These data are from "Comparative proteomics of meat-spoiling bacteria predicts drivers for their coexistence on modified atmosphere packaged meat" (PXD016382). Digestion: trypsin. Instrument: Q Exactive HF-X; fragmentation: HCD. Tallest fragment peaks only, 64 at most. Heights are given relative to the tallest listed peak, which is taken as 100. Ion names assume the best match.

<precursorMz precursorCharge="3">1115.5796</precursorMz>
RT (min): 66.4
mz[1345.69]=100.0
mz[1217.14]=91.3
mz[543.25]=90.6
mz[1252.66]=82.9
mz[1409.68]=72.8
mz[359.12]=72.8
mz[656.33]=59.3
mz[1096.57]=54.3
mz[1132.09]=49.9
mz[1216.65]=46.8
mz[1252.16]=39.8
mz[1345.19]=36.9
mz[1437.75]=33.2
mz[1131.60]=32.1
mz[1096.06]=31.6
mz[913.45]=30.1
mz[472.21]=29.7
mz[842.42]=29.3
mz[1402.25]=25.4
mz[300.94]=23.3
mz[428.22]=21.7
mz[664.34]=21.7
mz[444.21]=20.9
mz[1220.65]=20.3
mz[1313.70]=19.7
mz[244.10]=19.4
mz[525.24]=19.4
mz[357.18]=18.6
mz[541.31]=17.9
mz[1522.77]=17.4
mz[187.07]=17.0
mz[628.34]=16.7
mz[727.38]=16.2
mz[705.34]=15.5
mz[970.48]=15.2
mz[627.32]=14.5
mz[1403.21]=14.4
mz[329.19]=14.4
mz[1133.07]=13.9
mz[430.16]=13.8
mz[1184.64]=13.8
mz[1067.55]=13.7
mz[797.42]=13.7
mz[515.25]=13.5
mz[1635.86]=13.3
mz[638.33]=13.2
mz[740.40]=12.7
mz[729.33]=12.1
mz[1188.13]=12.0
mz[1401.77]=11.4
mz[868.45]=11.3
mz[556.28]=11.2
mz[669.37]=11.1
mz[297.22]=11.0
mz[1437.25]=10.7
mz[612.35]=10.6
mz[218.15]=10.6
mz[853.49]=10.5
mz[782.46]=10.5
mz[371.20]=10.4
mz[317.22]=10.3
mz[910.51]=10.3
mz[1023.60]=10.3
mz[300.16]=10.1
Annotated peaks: 187.07 -> b2 | 218.15 -> y2 | 244.10 -> b3 | 300.16 -> int. DIA | 317.22 -> y3 | 357.18 -> int. AGDI | 359.12 -> b4 | 444.21 -> a5 | 472.21 -> b5 | 515.25 -> a6 | 525.24 -> b6-H2O | 543.25 -> b6 | 628.34 -> a7 | 638.33 -> b7-H2O | 656.33 -> b7 | 664.34 -> y6 | 705.34 -> y12++ | 842.42 -> b8 | 913.45 -> b9 | 970.48 -> b10 | 1067.55 -> y19++ | 1096.06 -> y20++ | 1096.57 -> y20++ M+1 | 1131.60 -> y21++ | 1132.09 -> y21++ M+1 | 1184.64 -> y23-CH4SO++ | 1188.13 -> y22++ | 1216.65 -> y23++ | 1217.14 -> y23++ M+1 | 1252.16 -> y24++ | 1252.66 -> y24++ M+1 | 1345.19 -> y25++ | 1345.69 -> y12-CH4SO | 1409.68 -> y12 | 1522.77 -> y13 | 1635.86 -> y14
First choice: DAGDIALWAGIAGGAEQIIIPEKEFDM[Oxidation]AEVAK
Estimated confidence: 99%
Modified residues: oxidation on M27 | Chemical formula: C149H234N36O49S | Theoretical neutral mass: 3343.6646 Da | Bonds covered: 18 of 31 | Protein match: ATP-dependent 6-phosphofructokinase (pfkA, A0AAW9JY02) | Measured neutral mass: 3343.717 Da